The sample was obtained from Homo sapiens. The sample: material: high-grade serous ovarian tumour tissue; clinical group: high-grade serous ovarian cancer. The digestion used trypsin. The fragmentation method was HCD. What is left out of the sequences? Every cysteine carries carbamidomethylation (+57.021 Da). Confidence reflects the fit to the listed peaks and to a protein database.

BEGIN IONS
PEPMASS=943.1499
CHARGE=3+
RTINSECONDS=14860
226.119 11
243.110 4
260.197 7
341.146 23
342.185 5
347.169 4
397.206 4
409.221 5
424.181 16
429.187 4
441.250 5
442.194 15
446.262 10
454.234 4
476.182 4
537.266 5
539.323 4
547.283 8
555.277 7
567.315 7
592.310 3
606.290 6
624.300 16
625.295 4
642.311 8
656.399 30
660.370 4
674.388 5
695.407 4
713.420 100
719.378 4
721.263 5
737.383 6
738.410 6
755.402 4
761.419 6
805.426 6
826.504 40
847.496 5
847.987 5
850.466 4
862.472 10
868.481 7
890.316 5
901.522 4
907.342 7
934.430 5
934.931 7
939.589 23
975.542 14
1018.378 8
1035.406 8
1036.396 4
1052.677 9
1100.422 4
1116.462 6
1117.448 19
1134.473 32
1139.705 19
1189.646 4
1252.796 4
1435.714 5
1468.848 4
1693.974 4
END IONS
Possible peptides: {"MSMEQNWQVPQDTLSLLLGPLGELK": 0.99}
Calculated mass: 2826.4296 Da; Bonds covered: 13 of 24; Source protein: Tumor necrosis factor alpha-induced protein 2 (TNFAIP2, Q03169); Protein positions: 434-458; Protein's organism: Homo sapiens; Measured neutral mass: 2826.428 Da
Explained peaks:
y_2	260.197
y_4	446.262
y_6	656.399
y_7	713.420
y_8	826.504
y_9	939.589
y_10	1052.677
y_11	1139.705
y_12	1252.796
y_16	1693.974
y_16^2	847.496
b_6	721.263
b_7	907.342
b_8	1035.406
b_9	1134.473
y_7-18	695.407
b_7-17	890.316
b_8-17	1018.378
b_9-18	1116.462
b_9-17	1117.448
internal PQ	226.119
internal QN	243.110
internal PQD	341.146
internal PLGE	397.206
internal QNW	429.187
internal PQDT	442.194
internal SMEQ	476.182
internal PQDTL	555.277
internal PQDTLS	642.311